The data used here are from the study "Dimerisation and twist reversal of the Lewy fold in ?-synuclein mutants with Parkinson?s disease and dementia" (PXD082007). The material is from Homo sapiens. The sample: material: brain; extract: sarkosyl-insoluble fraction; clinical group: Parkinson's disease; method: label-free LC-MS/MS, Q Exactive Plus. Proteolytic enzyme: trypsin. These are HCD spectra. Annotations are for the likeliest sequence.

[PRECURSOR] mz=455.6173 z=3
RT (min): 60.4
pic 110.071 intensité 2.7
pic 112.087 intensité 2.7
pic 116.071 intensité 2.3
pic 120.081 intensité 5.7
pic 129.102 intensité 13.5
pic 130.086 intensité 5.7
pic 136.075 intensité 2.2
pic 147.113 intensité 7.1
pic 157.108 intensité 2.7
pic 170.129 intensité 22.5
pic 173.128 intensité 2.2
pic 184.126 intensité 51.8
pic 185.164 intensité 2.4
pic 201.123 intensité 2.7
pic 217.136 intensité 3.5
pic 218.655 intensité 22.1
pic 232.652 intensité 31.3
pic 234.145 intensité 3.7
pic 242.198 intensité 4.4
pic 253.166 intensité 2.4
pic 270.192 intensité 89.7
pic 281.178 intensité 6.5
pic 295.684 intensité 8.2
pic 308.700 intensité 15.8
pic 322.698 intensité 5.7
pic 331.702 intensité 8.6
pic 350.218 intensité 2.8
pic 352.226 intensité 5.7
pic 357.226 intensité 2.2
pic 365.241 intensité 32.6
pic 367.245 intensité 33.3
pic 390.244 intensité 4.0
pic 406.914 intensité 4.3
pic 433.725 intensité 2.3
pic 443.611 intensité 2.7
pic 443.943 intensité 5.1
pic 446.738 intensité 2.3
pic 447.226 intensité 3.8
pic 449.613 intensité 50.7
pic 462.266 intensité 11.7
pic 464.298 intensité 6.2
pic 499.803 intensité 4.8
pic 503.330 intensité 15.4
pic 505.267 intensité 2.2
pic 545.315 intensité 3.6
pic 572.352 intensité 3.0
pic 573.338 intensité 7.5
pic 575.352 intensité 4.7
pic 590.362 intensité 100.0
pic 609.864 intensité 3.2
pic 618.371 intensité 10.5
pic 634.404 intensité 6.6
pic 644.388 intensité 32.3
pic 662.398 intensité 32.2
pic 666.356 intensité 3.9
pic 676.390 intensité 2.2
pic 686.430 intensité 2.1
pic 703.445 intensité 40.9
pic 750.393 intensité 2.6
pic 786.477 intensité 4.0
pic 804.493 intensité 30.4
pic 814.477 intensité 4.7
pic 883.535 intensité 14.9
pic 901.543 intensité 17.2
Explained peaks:
mz,ion
147.11,y1
234.15,y2
390.24,y3
503.33,y4
590.36,y5
295.68,y5(2+)
703.45,y6
352.23,y6(2+)
804.49,y7
901.54,y8
499.80,y9(2+)
270.19,b2
367.25,b3
184.13,b3(2+)
464.30,b4
232.65,b4(2+)
281.18,b5(2+)
662.40,b6
331.70,b6(2+)
609.86,b11(2+)
129.10,y1-H2O
130.09,y1-NH3
572.35,y5-H2O
573.34,y5-NH3
786.48,y7-H2O
883.54,y8-H2O
253.17,b2-NH3
350.22,b3-NH3
644.39,b6-H2O
322.70,b6-H2O(2+)
242.20,a2
634.40,a6
449.61,precursor-H2O(3+)
173.13,int IS-CO
201.12,int IS
357.23,int SLR
112.09,imm R-NH3
Leading candidate: RLPPPTISLRSK
Est. probability: 0.99
Modifications: none
Chemical formula: C61H109N19O16
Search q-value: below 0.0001
From protein: SH3 and multiple ankyrin repeat domains protein 1 (SHANK1, Q9Y566)
Location: 776-787
Protein's organism: Homo sapiens
Observed mass: 1363.830 Da